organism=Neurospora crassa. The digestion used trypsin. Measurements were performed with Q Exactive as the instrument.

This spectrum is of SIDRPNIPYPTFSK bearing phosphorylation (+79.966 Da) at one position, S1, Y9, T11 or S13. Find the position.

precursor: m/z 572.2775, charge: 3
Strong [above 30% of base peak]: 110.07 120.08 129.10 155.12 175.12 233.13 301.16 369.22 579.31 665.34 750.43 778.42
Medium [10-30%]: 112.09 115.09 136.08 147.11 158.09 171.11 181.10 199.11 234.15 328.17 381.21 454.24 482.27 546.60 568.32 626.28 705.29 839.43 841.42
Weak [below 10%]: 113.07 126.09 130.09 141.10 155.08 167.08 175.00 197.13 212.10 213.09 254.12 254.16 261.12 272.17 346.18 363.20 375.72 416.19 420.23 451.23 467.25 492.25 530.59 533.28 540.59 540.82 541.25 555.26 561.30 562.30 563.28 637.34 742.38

Localization to S1 is in line with y7(2+) at 420.23, y6 at 742.38 and y7 at 839.43; localization to Y9 is not. S1, not T11, is consistent with y4 at 482.27, y5 at 579.31 and y7 at 839.43. Placement on S1 fits y3 at 381.21, y5 at 579.31 and y7 at 839.43; placement on S13 does not. The residue carrying it is S1: S(ph)IDRPNIPYPTFSK.

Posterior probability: 99%
Fragment matches: 147.11 y1 | 234.15 y2 | 381.21 y3 | 482.27 y4 | 579.31 y5 | 742.38 y6 | 839.43 y7 | 420.23 y7(2+) | 129.10 y1-H2O | 130.09 y1-NH3 | 363.20 y3-H2O | 561.30 y5-H2O | 562.30 y5-NH3 | 454.24 b4-H3PO4 | 665.34 b6-H3PO4 | 778.42 b7-H3PO4 | 328.17 PTF-H2O internal | 346.18 PTF internal | 112.09 imm(R-NH3) | 120.08 imm(F) | 136.08 imm(Y)